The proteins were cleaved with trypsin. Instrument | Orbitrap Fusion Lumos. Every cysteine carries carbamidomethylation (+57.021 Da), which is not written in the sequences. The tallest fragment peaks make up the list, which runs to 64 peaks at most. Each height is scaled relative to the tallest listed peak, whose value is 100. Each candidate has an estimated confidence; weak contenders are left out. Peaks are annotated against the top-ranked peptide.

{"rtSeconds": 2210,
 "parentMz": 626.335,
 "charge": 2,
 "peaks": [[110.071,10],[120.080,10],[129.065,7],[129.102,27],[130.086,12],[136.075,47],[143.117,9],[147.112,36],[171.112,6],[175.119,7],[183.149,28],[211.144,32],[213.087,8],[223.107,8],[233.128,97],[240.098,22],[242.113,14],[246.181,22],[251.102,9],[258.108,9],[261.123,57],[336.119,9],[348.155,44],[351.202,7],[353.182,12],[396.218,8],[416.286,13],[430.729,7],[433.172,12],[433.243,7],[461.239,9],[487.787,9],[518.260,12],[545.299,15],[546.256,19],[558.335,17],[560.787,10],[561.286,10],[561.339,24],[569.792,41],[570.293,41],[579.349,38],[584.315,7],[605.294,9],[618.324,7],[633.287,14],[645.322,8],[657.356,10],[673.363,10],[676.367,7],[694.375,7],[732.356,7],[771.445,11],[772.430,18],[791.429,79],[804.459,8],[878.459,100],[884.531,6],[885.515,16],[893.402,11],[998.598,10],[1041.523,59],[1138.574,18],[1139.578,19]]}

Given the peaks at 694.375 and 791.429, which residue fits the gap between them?
The residue mass of proline (P) is 97.053, which matches the gap of 97.054.

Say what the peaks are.
147.11 = y_1 +K, 246.18 = y_2 +V, 416.29 = y_4 +GI, 579.35 = y_5 +Y, 694.38 = y_6 +D, 791.43 = y_7 +P, 396.22 = y_7++, 878.46 = y_8 +S, 1041.52 = y_9 +Y, 1138.57 = y_10 +P, 569.79 = y_10++, 211.14 = b_2 +IP, 461.24 = b_4 +YS, 893.40 = b_8, 129.10 = y_1-H2O, 130.09 = y_1-NH3, 676.37 = y_6-H2O, 430.73 = y_8-H2O++, 560.79 = y_10-H2O++, 183.15 = a_2, 433.24 = a_4, 143.12 = int(GI-CO), 171.11 = int(GI), 213.09 = int(PD), 223.11 = int(YS-CO), 233.13 = int(PY-CO), 251.10 = int(YS), 261.12 = int(PY), 336.12 = int(DYG), 348.16 = int(PYS), 433.17 = int(PDYG), 546.26 = int(PDYGI), 645.32 = int(PDYGIV), 136.08 = Imm-Y, 561.29 = y_10-H2O++ isotope, 570.29 = y_10++ isotope, 1139.58 = y_10 isotope

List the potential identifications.
IPYSPDYGIVK [confident]